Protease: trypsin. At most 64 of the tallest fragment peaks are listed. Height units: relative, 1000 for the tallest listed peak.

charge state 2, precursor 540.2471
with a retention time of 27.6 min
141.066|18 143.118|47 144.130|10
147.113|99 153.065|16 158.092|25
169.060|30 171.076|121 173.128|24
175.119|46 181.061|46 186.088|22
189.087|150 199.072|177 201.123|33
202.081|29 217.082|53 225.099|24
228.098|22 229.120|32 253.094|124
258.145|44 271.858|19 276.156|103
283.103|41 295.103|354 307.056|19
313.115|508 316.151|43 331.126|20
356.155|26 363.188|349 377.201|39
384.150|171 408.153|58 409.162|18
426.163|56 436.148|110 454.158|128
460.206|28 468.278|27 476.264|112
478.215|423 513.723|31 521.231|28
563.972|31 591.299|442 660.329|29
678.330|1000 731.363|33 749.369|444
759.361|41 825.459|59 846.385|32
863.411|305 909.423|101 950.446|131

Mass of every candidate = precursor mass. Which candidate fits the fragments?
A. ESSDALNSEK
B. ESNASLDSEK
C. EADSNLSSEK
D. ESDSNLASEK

ESNASLDSEK, candidate B.

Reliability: very high, 99%
Fragment assignments:
m/z 147.113: y(1)
m/z 158.092: int(NA-CO)
m/z 173.128: int(SL-CO)
m/z 186.088: int(NA)
m/z 189.087: a(2)
m/z 199.072: b(2)-H2O
m/z 201.123: int(SL)
m/z 202.081: int(SN)
m/z 217.082: b(2)
m/z 229.120: int(LD)
m/z 258.145: y(2)-H2O
m/z 276.156: y(2)
m/z 313.115: b(3)-H2O
m/z 316.151: int(SLD)
m/z 331.126: b(3)
m/z 363.188: y(3)
m/z 384.150: b(4)-H2O
m/z 460.206: y(4)-H2O
m/z 478.215: y(4)
m/z 591.299: y(5)
m/z 678.330: y(6)
m/z 731.363: y(7)-H2O
m/z 749.369: y(7)
m/z 846.385: y(8)-NH3
m/z 863.411: y(8)
m/z 950.446: y(9)